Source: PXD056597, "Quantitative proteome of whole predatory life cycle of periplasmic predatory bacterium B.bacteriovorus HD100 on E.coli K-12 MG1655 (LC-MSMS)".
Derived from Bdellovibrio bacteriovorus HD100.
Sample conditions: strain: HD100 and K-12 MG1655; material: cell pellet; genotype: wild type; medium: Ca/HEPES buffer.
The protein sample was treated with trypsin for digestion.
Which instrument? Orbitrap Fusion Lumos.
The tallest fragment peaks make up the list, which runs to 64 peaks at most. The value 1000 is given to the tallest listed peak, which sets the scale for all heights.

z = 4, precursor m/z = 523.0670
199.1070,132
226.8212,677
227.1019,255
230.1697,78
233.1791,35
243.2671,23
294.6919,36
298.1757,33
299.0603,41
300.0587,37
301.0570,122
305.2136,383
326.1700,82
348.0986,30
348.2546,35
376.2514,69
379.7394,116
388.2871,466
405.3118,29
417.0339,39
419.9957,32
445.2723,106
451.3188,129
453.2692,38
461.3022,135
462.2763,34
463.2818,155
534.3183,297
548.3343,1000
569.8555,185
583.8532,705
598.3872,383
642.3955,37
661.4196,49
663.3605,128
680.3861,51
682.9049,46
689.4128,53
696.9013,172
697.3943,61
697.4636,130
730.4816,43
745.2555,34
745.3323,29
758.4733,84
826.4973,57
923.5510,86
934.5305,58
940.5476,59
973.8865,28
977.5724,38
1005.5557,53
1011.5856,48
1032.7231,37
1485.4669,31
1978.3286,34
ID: (+304.21)-ASAEK(+304.21)APEVK(+304.21)F, 99%
Chemical formula: C77[13C]21H160N16[15N]6O26; Share of listed intensity explained: 58%; Bond coverage: 9 of 10; Organism: Bdellovibrio bacteriovorus; Observed mass: 2088.239 Da
Peak assignments: 548.33: b5++, 583.85: b6++, 305.21: cleaved tag, 598.39: y2, 534.32: b3, 227.10: PE internal, 696.90: b8++, 463.28: b2, 199.11: PE-CO internal, 663.36: b4, 445.27: b2-H2O, 923.55: y5, 758.47: PEVK(+304.21) internal, 326.17: PEV internal, 376.25: b1, 826.50: y4, 661.42: EVK(+304.21) internal, 453.27: y5-H2O++, 348.25: a1, 462.28: y5++